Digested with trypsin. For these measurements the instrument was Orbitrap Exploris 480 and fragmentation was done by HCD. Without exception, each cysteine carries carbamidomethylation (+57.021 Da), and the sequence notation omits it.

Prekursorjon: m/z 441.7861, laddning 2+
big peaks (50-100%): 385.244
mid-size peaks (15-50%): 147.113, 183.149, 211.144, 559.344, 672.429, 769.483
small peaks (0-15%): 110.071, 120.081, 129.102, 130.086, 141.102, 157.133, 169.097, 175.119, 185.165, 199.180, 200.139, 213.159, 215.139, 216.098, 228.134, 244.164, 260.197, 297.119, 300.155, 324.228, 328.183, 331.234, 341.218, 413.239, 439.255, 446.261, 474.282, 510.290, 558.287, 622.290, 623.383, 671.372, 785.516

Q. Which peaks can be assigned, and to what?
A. 147.113 -> y1 +K; 260.197 -> y2 +I; 331.234 -> y3 +A; 446.261 -> y4 +D; 559.344 -> y5 +L; 672.429 -> y6 +I; 769.483 -> y7 +P; 385.244 -> y7^2; 211.144 -> b2 +LP; 324.228 -> b3 +I; 623.383 -> b6 +LDA; 129.102 -> y1-H2O; 130.086 -> y1-NH3; 183.149 -> a2; 300.155 -> int. LDA; 413.239 -> int. ILDA; 439.255 -> int. PILD; 510.290 -> int. PILDA

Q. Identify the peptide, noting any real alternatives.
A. LPILDAIK (almost certain)

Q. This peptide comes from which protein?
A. Lysine--tRNA ligase (lysS, Q8A5W4, Bacteroides thetaiotaomicron), residues 326 to 333 (not unique: other genes encoding it, 2).